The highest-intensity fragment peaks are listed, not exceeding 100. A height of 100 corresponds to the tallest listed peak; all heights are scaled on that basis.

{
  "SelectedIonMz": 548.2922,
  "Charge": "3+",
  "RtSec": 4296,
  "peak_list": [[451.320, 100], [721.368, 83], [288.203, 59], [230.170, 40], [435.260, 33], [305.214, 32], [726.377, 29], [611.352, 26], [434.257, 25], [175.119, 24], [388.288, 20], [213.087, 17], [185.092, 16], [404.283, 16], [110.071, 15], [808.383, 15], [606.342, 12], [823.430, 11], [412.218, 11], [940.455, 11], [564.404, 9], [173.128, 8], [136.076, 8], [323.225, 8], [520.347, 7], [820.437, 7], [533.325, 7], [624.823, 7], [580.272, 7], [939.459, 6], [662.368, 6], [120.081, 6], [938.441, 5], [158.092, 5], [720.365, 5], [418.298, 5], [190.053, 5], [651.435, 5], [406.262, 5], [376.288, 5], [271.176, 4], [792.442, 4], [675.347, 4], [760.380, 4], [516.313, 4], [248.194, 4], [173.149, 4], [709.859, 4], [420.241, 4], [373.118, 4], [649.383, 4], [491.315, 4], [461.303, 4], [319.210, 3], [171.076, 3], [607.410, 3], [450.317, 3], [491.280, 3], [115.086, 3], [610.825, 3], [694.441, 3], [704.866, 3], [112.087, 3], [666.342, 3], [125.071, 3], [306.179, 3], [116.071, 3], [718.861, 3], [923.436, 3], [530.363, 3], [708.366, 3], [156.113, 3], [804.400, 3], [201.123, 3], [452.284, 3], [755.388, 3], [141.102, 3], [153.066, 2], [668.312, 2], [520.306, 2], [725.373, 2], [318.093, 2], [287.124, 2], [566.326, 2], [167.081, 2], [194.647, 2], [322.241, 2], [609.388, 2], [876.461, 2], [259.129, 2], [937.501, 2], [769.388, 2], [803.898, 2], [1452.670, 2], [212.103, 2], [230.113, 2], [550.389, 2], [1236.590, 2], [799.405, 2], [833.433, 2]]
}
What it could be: {"[TMTpro]-VSDDVPDC[Carbamidomethyl]K[TMTpro]": "almost certain, 99%"}
Modified residues: a TMTpro tag on the N-terminus, carbamidomethylation on C8 and a TMTpro tag on K9
Molecular formula: C57[13C]14H117N13[15N]4O24S
Precursor error: +1.1 ppm
Measured neutral mass: 1641.855 Da
Fragment annotation: 305.214 = intact tag | 306.179 = y2^2 | 318.093 = internal SDD | 373.118 = internal PDC[Carbamidomethyl] | 376.288 = a1 | 404.283 = b1 | 412.218 = y4^2 | 451.320 = y1 | 491.315 = b2 | 606.342 = b3 | 611.352 = y2 | 708.366 = y3-H2O | 721.368 = b4 | 726.377 = y3 | 792.442 = a5 | 820.437 = b5 | 823.430 = y4

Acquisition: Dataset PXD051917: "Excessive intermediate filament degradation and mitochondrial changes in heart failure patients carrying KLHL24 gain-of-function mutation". The sample originates from Homo sapiens. Enzymatic digestion was performed using trypsin. Acquisition: HCD on Orbitrap Exploris 480.